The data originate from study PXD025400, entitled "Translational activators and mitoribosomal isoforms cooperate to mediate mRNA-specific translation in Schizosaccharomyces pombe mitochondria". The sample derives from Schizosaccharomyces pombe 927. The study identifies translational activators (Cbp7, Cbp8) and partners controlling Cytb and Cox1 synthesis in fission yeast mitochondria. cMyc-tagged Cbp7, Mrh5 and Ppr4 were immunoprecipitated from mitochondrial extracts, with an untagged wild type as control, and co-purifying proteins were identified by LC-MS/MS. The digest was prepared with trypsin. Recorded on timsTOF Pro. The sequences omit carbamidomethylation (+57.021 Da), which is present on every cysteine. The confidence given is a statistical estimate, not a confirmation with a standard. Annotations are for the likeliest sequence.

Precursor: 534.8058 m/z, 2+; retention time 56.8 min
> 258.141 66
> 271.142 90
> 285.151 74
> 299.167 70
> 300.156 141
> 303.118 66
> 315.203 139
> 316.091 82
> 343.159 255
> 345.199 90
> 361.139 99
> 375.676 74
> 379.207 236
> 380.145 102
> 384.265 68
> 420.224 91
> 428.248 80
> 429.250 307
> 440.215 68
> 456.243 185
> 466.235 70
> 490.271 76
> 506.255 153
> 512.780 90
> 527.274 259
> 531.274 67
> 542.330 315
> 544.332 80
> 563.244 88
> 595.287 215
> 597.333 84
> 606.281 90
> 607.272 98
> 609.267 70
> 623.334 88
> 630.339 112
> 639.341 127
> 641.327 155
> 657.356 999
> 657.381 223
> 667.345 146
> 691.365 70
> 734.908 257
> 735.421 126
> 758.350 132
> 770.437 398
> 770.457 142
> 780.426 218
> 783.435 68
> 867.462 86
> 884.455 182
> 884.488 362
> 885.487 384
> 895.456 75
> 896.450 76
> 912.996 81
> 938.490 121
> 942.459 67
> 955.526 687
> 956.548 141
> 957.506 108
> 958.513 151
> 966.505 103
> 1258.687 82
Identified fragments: 315.20 y(3); 429.25 y(4); 542.33 y(5); 657.36 y(6); 770.44 y(7); 884.49 y(8); 955.53 y(9); 299.17 b(3); 527.27 b(5); 639.34 y(6)-H2O; 867.46 y(8)-NH3; 938.49 y(9)-NH3; 623.33 b(6)-NH3; 343.16 int. NID; 456.24 int. NIDL; 885.49 y(8) M+1
Hits:
1. LANIDLNAPK | secure, 99%
PTMs: none
Elemental formula: C47H81N13O15
Theoretical neutral mass: 1067.5975 Da
Precursor mass error: -0.4 ppm
Backbone bonds with an ion: 7 of 9
From protein: tRNA-aminoacylation cofactor arc1 (SPAC30C2.04, Q9P6K7)
Location: 197-206
Organism: Schizosaccharomyces pombe